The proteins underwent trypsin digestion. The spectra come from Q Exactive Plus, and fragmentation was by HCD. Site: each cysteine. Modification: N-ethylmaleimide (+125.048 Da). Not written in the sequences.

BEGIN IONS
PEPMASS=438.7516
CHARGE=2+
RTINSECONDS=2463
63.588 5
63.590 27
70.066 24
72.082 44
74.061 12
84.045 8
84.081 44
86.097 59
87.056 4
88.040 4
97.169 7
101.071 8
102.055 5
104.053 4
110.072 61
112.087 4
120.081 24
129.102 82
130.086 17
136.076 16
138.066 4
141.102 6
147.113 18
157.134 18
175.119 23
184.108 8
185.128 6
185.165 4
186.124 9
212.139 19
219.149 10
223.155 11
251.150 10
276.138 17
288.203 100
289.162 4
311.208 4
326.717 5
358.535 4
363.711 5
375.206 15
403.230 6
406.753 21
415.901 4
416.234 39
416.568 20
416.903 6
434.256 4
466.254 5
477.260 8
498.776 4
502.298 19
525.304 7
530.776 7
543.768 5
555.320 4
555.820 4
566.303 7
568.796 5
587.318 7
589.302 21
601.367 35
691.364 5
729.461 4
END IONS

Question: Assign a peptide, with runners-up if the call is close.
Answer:
- M[Oxidation]KVVDLR (confidence 99%)

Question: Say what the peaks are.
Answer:
  175.119 y1
  288.203 y2
  403.230 y3
  502.298 y4
  601.367 y5
  729.461 y6
  276.138 b2
  375.206 b3
  589.302 b5
  212.139 b2-CH4SO
  311.208 b3-CH4SO
  525.304 b5-CH4SO
  406.753 precursor-CH4SO 2+
  72.082 immonium V
  84.081 immonium K-NH3
  86.097 immonium L/I
  88.040 immonium D
  104.053 immonium M
  112.087 immonium R-NH3

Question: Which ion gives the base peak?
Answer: Peak m/z 288.203 -> y2: the last 2 residues (LR), charge 1+.

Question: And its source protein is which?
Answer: Uncharacterized protein, isoform C (Dmel\CG30122, E1JGL8), residues 9 to 15; the same sequence is also encoded elsewhere (other genes: 2).

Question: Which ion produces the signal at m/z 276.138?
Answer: The signal at m/z 276.138 corresponds to b2, namely the first 2 residues (MK), charge 1+.

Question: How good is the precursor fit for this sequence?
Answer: Calculated m/z 438.7522 implies an error of -1.4 ppm.